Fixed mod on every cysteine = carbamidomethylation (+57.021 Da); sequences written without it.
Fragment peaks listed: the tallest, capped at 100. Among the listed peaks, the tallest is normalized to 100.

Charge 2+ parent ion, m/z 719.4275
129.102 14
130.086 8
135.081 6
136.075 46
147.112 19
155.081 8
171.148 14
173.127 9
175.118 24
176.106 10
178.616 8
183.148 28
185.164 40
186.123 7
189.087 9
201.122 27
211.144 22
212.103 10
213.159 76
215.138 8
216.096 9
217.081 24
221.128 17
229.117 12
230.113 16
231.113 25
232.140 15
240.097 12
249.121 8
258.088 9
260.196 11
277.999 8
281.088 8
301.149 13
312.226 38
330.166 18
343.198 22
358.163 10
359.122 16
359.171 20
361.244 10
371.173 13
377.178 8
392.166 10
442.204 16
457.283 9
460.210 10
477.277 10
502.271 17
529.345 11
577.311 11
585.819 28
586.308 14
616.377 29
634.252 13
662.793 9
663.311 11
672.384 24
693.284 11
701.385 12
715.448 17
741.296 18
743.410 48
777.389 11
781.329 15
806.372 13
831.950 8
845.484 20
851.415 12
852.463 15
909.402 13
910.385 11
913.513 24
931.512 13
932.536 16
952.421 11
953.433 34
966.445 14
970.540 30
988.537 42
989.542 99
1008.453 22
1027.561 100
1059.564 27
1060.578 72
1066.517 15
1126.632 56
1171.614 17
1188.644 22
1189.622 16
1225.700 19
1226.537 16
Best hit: VLVVGGGIAGLGAAQR
Confidence in the match: high, 99%
Elemental formula: C63H112N20O18 | Protein: Peroxisomal N(1)-acetyl-spermine/spermidine oxidase (PAOX, Q6QHF9) | Protein's organism: Homo sapiens | Measured neutral mass: 1436.840 Da | Residues the ladder does not order: V1-L2, G7-I8, G10-L11, G12-Q15
Fragment assignments:
1027.561 → y12
213.159 → b2
1126.632 → y13
743.410 → y8
185.164 → a2
312.226 → b3
970.540 → y11
913.513 → y10
175.118 → y1
672.384 → y7
1225.700 → y14
502.271 → y5

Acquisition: Species sampled: Homo sapiens. Recorded for this sample: material: retinal pigment epithelium, organelle-enriched fraction; clinical group: early AMD (Minnesota Grading System stage 2). For digestion, trypsin was used. Which instrument? Orbitrap Fusion Lumos.